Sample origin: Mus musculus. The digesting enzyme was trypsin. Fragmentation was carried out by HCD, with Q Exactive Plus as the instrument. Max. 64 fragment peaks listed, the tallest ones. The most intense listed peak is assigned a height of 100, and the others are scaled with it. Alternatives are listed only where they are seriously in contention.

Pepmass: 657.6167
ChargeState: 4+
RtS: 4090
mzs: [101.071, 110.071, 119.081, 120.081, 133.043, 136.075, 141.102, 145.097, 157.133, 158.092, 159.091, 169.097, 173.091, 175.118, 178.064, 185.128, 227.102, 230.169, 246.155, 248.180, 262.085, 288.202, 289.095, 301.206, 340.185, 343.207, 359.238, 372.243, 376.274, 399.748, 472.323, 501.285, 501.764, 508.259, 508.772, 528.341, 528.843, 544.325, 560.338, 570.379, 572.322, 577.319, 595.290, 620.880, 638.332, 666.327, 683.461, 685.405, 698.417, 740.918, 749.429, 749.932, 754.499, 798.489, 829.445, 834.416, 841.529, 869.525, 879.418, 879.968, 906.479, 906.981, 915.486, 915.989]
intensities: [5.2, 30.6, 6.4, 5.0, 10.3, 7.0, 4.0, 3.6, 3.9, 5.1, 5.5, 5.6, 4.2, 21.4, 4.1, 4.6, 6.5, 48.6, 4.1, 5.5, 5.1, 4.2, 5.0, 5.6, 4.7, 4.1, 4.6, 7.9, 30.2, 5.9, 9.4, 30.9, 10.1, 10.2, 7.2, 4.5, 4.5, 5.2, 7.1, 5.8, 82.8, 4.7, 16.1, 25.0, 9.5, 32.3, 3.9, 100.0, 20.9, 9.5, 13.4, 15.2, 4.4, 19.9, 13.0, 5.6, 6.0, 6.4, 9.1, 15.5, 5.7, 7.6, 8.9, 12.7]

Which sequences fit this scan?
[TMT6plex]-AAEALLATC[Carbamidomethyl]QEGQK[TMT6plex]PEILAR (confidence 99%)

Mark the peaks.
  101.071 Q immonium
  133.043 C(cam) immonium
  145.097 internal-AT-CO
  157.133 internal-AL-CO
  158.092 y1-NH3
  173.091 internal-AT
  175.118 y1
  185.128 internal-AL
  227.102 internal-PE
  230.169 whole tag
  246.155 y2
  262.085 internal-TC[Carbamidomethyl]
  289.095 internal-C[Carbamidomethyl]Q
  301.206 b1
  340.185 internal-PEI
  359.238 y3
  372.243 b2
  472.323 y4
  501.285 b3
  528.341 y7++
  528.843 y7++ M+1
  544.325 a4
  572.322 b4
  620.880 y9++
  685.405 b5
  698.417 y6
  740.918 y11-NH3++
  749.429 y11++
  749.932 y11++ M+1
  798.489 b6
  829.445 y12++
  841.529 a7
  869.525 b7
  879.968 y13++
  906.479 y14-H2O++
  906.981 y14-NH3++
  915.486 y14++
  915.989 y14++ M+1

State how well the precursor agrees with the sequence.
Against the calculated m/z of 657.6202, the error is -5.4 ppm.

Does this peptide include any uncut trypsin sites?
It has none.

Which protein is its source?
Nesprin-3 (Syne3, Q4FZC9), residues 67 to 86.